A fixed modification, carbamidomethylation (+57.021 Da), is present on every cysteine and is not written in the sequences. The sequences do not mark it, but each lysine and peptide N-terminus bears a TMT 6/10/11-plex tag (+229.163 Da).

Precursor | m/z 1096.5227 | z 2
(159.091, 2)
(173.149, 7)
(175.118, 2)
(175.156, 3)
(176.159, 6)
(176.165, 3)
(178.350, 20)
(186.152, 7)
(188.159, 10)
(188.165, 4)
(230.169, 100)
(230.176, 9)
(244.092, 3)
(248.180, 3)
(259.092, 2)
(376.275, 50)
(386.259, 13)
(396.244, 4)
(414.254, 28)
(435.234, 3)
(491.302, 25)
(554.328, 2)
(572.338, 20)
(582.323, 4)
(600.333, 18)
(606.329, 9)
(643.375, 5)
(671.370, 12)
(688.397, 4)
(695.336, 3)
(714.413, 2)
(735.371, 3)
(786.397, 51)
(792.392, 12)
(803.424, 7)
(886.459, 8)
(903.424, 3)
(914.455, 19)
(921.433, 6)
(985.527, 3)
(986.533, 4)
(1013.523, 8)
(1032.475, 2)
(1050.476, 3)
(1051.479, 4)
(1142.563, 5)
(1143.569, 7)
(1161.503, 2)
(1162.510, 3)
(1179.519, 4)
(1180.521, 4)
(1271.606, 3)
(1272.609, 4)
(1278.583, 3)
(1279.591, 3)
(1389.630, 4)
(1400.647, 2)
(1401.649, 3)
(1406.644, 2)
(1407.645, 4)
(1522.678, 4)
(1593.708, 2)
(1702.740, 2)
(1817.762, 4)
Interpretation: PSWADQVEEEGEDDK, 99%
Formula: C88[13C]8H144N20[15N]2O36
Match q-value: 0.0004
Observed mass: 2191.031 Da
Stretches of unproven order: P1-S2
Matched peaks: 159.09: Imm-W; 230.17: intact tag; 244.09: internal DQ; 259.09: internal EE; 376.28: y1; 386.26: a2; 396.24: b2-H2O; 414.25: b2; 491.30: y2; 572.34: a3; 582.32: b3-H2O; 600.33: b3; 606.33: y3; 643.38: a4; 671.37: b4; 735.37: y4; 786.40: b5; 792.39: y5; 886.46: a6; 903.42: y6-H2O; 914.46: b6; 921.43: y6; 985.53: a7; 986.53: a7 iso1; 1013.52: b7; 1032.48: y7-H2O; 1050.48: y7; 1051.48: y7 iso1; 1142.56: b8; 1143.57: b8 iso1; 1161.50: y8-H2O; 1162.51: y8-H2O iso1; 1179.52: y8; 1180.52: y8 iso1; 1271.61: b9; 1272.61: b9 iso1; 1278.58: y9; 1279.59: y9 iso1; 1389.63: y10-NH3; 1400.65: b10; 1401.65: b10 iso1; 1406.64: y10; 1407.65: y10 iso1

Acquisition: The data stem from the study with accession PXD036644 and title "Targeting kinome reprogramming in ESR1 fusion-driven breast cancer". Organisms in this study: Homo sapiens and Mus musculus. Sample details: material: patient-derived xenograft tumor; clinical group: ER-positive breast cancer; fraction: 05. Protease: trypsin. Tandem mass spectra were obtained on LTQ Orbitrap by means of HCD fragmentation.